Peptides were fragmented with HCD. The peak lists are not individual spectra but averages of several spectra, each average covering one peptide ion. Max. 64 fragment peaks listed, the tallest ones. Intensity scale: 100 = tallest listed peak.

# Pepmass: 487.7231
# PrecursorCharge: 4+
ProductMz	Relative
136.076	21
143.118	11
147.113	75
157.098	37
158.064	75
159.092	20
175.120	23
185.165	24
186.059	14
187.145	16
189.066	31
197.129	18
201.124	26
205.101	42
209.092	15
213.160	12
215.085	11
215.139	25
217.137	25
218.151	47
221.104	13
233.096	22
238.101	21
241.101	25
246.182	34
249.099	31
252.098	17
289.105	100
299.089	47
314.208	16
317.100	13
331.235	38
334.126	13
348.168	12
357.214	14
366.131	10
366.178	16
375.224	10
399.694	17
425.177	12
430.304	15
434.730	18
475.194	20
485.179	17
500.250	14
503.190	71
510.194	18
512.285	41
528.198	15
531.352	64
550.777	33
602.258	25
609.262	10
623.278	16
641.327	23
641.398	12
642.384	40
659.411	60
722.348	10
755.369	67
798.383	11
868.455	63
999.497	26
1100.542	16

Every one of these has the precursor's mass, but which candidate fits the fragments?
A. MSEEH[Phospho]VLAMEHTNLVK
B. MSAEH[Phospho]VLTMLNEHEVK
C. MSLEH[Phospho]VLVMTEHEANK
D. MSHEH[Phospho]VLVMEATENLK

Answer: B (MSAEH[Phospho]VLTMLNEHEVK). Number of matched b and y ions: 2 for A, 13 for B, 1 for C and 3 for D.

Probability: 99%
Annotated peaks: 147.113: y1; 755.369: y6; 868.455: y7; 512.285: y4; 246.182: y2; 550.777: y9++; 999.497: y8; 641.327: y5; 475.194: b8++; 434.730: y7++; 510.194: int. NEHE; 314.208: int. VLT; 1100.542: y9; 366.178: int. HEV; 500.250: y8++; 357.214: y3-H2O; 348.168: int. HEV-H2O; 375.224: y3